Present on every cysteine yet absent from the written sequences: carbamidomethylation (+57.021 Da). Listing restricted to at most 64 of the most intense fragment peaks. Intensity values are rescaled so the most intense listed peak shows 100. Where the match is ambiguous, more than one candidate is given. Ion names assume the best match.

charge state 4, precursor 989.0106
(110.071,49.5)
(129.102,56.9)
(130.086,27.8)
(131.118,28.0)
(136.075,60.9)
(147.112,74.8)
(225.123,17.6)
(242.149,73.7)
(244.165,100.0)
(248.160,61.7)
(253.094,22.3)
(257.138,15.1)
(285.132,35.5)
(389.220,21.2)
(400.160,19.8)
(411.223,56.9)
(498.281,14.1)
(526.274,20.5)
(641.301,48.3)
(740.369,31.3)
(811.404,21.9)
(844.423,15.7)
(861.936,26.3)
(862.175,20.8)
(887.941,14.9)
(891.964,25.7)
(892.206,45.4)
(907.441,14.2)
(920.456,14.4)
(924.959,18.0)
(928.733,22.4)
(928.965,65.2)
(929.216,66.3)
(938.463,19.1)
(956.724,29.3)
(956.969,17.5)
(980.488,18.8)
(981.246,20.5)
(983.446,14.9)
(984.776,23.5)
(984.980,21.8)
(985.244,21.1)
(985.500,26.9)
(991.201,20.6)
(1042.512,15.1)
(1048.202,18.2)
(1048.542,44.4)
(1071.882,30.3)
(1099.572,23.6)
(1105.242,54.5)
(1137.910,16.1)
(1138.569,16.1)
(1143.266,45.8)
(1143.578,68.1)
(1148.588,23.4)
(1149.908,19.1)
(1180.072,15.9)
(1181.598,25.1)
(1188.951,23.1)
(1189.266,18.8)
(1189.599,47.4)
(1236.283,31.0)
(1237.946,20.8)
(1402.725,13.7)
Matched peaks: immonium H at 110.071, y(1)-H2O at 129.102, y(1)-NH3 at 130.086, immonium Y at 136.075, y(1) at 147.112, b(2)-NH3 at 225.123, b(2) at 242.149, y(2) at 248.160, b(3) at 389.220, int(FHD) at 400.160, y(3) at 411.223, a(4) at 498.281, b(4) at 526.274, b(5) at 641.301, b(6) at 740.369, b(7) at 811.404, b(9) at 983.446, y(26)+++ at 1048.202, y(26)+++ iso1 at 1048.542, y(27)+++ at 1071.882, y(29)+++ at 1143.266, y(10) at 1148.588, b(30)+++ at 1181.598, y(30)+++ at 1188.951, y(31)+++ at 1237.946
Rank 1: LQFHDVAGDIFHQQCKRNELVIRVQPNEAVYTK
Confidence: probable
Explained intensity: 45%
Bonds covered: 11 of 32
Protein's organism: Homo sapiens

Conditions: Origin (species): Homo sapiens. Recorded for this sample: run type: fraction series; strain: MHCC97H; material: cells; health: hepatocellular carcinoma; method: Q Exactive, data-dependent LC-MS/MS. Frag. method: HCD.